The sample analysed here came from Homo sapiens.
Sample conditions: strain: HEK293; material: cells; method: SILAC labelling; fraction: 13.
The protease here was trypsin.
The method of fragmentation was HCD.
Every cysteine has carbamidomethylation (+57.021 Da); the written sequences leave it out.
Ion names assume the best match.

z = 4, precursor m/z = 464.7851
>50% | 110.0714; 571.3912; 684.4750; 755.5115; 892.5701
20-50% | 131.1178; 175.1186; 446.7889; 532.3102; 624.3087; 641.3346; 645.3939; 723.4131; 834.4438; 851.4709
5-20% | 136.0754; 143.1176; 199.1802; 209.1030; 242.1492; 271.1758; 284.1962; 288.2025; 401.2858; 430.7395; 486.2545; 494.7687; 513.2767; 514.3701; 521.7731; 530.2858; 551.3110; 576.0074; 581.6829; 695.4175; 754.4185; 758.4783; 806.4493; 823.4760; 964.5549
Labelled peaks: y1+ (175.12), y2+ (288.20), y3+ (401.29), y4+ (514.37), y5+ (571.39), y6+ (684.48), y7+ (755.51), y8+ (892.57), y8++ (446.79), y15+++ (581.68), b2+ (242.15), b6+ (754.42), b7+ (851.47), b8+ (964.55), b9++ (551.31), y2-NH3+ (271.18), b7-NH3+ (834.44), a7+ (823.48), internal-HA (209.10), internal-IGL (284.20), internal-EIRN (513.28), H immonium (110.07)
Likeliest peptide: LQEIRNPIHAIGLLIR
Estimated confidence: very high, 99%
Other candidates: nothing close
Modified residues: none | Elemental formula: C84H146N26O21 | Calculated mass: 1855.1156 Da | Error: -2.3 ppm | Source protein: Nuclear pore complex protein Nup160 (NUP160, Q12769) | Position in protein: 662-677 | Species: Homo sapiens | Residues whose order the peaks leave open: E3-N6